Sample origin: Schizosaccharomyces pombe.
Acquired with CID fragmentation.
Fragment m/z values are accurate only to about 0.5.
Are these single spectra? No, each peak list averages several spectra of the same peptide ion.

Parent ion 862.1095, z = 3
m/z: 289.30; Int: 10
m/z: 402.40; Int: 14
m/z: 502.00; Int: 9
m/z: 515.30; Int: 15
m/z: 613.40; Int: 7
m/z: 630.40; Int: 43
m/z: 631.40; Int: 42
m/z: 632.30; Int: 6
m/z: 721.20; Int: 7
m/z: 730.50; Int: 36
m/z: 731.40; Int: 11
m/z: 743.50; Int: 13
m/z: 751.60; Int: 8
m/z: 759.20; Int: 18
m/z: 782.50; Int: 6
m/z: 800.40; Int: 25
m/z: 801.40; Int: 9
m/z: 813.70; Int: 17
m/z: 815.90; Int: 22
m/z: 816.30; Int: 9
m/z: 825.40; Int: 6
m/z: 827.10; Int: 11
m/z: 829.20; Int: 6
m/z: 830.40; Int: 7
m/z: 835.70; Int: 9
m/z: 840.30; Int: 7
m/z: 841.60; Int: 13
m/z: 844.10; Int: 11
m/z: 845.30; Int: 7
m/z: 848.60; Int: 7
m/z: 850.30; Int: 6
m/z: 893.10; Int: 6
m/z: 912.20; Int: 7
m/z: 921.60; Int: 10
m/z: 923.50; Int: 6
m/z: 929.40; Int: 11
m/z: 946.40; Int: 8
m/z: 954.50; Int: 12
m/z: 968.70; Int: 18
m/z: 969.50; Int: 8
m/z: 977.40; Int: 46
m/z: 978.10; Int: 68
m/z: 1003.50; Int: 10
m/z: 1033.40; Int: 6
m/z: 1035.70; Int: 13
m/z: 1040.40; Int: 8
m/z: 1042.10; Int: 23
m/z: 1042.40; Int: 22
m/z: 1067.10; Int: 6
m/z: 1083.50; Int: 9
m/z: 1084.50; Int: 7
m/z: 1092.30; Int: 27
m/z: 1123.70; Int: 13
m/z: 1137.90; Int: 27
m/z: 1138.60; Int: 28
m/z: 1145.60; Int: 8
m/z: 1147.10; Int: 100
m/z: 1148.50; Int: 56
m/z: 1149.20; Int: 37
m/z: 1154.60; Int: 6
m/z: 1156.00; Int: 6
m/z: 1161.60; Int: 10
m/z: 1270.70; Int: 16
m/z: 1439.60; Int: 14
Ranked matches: {"GAYPIEPLLENEISEEGIDLINR": 0.99}
Modifications: none; Calculated mass: 2583.3068 Da; Cleavages seen: 13 of 22; Source protein: Serine/threonine-protein kinase cds1 (cds1, Q09170); Protein's organism: Schizosaccharomyces pombe; Stretches of unproven order: G1-Y3, P4-I5, P7-L8, N11-I13, S14-E16, N22-R23
Peak labels:
1147.10 y20++
1148.50 b21++
977.40 y17++
630.40 y5
1092.30 b20++
800.40 y7
1042.10 y18++
815.90 y14++
515.30 y4
402.40 y3
1439.60 b13
841.60 b8
1035.70 b19++
743.50 y6
954.50 b9
929.40 y8 or y16++
289.30 y2
921.60 b17++
1083.50 b10
801.40 y7 isotope
1145.60 y10
751.60 y13++
1084.50 b10 isotope
893.10 b16++
782.50 y7-H2O